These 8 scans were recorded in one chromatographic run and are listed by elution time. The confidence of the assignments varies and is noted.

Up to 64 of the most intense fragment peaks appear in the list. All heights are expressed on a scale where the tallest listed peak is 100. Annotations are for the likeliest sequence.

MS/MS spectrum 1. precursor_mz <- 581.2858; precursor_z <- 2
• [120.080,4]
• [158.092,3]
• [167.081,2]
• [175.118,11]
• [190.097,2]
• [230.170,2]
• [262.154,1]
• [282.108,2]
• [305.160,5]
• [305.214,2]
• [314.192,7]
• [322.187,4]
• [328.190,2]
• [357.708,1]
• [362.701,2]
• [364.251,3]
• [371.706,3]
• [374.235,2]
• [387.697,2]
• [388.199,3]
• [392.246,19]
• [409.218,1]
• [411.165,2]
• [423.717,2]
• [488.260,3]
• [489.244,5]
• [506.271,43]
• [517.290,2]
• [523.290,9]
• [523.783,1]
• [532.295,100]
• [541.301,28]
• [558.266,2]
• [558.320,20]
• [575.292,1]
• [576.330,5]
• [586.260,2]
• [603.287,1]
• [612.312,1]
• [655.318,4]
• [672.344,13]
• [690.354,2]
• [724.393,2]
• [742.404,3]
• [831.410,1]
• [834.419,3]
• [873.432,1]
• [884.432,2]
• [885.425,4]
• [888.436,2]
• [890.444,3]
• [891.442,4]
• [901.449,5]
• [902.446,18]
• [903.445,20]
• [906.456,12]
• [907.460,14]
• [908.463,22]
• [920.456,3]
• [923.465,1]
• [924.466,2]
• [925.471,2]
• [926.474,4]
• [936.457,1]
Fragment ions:
m/z 175.118: y1 +R
m/z 322.187: y2 +F
m/z 409.218: y3 +S
m/z 506.271: y4 +P
m/z 392.246: b1 +(tmtpro)-S
m/z 158.092: y1-NH3
m/z 305.160: y2-NH3
m/z 488.260: y4-H2O
m/z 489.244: y4-NH3
m/z 575.292: y5-H3PO4
m/z 672.344: y6-H3PO4
m/z 558.320: b3-H3PO4
m/z 742.404: b5-H3PO4
m/z 364.251: a1
m/z 532.295: precursor-H3PO4²⁺
m/z 120.080: imm F
m/z 305.214: whole tag
Rank 1: (tmtpro)-SPS(ph)PSFR
Confidence: 95%
Other candidates: none in contention
Chemical formula: C42[13C]7H78N11[15N]2O17P
Monoisotopic mass: 1160.5552 Da
Source protein: Choline-phosphate cytidylyltransferase A (PCYT1A, P49585)

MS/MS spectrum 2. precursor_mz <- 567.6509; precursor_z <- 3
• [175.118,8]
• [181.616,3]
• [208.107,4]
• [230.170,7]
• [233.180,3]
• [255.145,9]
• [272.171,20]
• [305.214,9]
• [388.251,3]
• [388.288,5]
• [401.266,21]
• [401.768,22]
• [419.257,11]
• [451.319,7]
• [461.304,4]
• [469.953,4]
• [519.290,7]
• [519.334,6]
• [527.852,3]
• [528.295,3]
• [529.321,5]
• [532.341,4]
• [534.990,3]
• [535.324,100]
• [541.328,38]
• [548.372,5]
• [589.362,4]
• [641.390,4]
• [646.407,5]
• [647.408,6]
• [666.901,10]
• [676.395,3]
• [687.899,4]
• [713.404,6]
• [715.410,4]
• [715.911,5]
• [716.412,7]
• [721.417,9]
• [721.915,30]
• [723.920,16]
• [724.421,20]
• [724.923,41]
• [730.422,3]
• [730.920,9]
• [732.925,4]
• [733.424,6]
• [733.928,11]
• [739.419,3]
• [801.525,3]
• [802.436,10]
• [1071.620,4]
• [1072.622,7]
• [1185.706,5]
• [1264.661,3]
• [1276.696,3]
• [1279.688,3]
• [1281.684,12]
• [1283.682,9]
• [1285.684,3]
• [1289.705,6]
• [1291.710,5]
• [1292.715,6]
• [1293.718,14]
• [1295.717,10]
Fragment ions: -
Rank 1: not identified

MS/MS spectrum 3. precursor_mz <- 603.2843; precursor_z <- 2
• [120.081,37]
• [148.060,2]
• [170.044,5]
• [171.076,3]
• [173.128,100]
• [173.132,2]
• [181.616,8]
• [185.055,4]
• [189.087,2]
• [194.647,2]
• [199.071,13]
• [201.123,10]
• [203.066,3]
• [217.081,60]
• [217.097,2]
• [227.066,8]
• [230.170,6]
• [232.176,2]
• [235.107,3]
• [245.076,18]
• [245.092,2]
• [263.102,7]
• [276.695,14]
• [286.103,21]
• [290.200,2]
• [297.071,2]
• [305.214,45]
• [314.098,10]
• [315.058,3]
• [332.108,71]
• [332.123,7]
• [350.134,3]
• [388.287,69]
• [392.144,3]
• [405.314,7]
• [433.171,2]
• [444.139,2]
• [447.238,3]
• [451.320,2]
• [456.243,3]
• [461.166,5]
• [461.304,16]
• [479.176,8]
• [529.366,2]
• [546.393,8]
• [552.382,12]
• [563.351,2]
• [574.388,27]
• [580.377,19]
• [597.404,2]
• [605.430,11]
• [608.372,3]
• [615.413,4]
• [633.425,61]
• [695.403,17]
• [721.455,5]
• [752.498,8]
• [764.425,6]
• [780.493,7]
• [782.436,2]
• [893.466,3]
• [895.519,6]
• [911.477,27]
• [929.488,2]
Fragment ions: -
Rank 1: no reliable match

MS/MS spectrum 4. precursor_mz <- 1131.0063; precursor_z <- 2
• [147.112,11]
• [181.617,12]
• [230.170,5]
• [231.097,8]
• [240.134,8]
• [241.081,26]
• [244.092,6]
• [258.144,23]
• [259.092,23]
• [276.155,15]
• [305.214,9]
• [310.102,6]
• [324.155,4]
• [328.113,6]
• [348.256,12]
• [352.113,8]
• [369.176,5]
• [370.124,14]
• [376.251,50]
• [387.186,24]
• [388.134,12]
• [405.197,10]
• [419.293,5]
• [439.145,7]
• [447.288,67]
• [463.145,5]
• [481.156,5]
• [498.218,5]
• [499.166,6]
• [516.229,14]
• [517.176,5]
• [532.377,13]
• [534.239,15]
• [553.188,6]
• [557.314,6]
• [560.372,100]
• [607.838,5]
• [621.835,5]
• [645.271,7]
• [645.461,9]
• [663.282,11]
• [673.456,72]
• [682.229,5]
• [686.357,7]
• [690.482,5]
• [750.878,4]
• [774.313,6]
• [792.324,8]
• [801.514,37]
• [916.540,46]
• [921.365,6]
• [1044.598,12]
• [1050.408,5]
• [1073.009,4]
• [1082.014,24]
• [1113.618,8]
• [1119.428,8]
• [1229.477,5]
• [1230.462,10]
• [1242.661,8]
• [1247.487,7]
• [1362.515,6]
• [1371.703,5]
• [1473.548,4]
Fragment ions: -
Rank 1: no peptide assigned

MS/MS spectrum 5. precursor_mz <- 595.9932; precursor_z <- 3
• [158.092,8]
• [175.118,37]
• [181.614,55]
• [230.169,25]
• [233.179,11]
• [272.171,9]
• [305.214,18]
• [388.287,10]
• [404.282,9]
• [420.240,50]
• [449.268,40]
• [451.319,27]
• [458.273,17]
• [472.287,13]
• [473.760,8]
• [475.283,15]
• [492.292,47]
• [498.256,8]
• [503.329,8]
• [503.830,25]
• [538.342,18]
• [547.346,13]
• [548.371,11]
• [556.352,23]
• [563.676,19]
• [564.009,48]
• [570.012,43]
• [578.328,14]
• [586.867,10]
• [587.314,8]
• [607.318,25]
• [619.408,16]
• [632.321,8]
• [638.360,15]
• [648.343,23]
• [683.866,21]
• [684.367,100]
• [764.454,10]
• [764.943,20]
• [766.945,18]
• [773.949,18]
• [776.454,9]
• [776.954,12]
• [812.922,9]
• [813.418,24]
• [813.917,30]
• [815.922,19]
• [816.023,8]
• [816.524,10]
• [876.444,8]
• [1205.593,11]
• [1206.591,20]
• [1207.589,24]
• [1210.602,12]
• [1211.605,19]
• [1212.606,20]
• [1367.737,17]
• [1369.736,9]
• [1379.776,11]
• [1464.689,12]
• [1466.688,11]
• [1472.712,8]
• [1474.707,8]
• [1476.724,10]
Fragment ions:
m/z 175.118: y1 +R
m/z 492.292: y4 +FLG
m/z 607.318: y5 +D
m/z 683.866: y9²⁺
m/z 420.240: b1 +(tmtpro)-D
m/z 632.321: b3 +PD
m/z 158.092: y1-NH3
m/z 305.214: whole tag
Rank 1: (tmtpro)-DPDK(tmtpro)DDFLGR
Confidence: 85%
Other candidates: none in contention
Chemical formula: C66[13C]14H126N16[15N]4O25
Monoisotopic mass: 1784.9554 Da
Source protein: Extended synaptotagmin-1 (ESYT1, Q9BSJ8)

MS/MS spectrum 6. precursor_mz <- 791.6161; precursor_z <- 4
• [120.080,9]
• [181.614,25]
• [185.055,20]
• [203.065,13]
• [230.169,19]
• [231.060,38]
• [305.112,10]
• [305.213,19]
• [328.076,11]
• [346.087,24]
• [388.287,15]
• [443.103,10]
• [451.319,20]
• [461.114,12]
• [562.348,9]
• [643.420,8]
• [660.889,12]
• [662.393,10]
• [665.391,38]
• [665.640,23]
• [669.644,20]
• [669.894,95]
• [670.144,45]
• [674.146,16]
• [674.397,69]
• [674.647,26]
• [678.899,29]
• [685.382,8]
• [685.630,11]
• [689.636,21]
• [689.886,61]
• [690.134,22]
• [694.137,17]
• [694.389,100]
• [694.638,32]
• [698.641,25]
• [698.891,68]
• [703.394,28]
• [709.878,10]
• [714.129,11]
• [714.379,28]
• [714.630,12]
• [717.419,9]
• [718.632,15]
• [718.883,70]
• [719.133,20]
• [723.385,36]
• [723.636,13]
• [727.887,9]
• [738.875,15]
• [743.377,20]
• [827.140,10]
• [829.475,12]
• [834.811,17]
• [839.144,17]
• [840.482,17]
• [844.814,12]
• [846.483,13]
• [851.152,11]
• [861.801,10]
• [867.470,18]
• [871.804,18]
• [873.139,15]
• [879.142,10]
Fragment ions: -
Rank 1: unidentified

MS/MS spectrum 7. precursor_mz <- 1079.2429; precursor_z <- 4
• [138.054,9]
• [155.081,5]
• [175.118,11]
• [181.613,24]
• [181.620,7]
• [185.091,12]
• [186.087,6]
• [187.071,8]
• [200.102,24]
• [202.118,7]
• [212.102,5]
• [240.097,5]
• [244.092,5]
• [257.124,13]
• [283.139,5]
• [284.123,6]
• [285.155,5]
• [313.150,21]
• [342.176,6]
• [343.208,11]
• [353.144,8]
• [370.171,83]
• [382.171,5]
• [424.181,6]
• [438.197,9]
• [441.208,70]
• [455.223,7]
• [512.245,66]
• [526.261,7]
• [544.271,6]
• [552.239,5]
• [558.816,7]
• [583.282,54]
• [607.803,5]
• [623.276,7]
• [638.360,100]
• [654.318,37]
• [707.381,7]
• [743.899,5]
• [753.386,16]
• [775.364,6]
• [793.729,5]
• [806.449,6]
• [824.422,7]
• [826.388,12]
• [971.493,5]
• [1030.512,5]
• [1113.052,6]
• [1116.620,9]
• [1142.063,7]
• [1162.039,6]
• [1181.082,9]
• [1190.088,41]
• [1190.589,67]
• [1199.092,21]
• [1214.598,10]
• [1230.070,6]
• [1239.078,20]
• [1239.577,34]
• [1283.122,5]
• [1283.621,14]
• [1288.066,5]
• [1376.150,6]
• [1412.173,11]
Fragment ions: -
Rank 1: unassigned

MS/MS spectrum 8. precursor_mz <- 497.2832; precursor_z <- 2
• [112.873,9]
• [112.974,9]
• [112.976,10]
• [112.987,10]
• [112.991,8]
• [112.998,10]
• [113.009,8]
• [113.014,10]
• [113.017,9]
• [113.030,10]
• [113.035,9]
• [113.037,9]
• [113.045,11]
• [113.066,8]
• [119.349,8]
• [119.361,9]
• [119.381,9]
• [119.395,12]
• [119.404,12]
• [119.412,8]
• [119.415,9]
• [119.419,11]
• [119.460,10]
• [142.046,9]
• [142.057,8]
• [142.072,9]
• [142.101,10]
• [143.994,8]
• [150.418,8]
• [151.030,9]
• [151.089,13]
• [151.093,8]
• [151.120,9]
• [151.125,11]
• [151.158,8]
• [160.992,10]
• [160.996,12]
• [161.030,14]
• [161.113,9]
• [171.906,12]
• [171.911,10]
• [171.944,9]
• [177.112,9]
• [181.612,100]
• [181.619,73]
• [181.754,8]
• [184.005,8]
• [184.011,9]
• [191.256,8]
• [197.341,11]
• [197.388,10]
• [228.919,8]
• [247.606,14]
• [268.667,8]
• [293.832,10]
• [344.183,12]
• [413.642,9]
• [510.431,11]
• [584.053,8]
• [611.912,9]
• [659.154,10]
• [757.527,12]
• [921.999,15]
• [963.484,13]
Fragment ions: -
Rank 1: unidentified

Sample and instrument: Derived from Homo sapiens. The study asks how inhibition of Aurora kinase B with barasertib changes protein phosphorylation in wild-type and Cdh1 mutant RPE1 cells. Conditions were multiplexed with TMT16 labelling, and phosphopeptides were enriched and analysed; both runs hold the pooled labelled mix. Sample conditions: strain: RPE1; material: cells; tmt mix: wild type and Cdh1 mutant, barasertib and untreated. Digestion enzyme: trypsin. Data were collected with HCD fragmentation on Orbitrap Eclipse.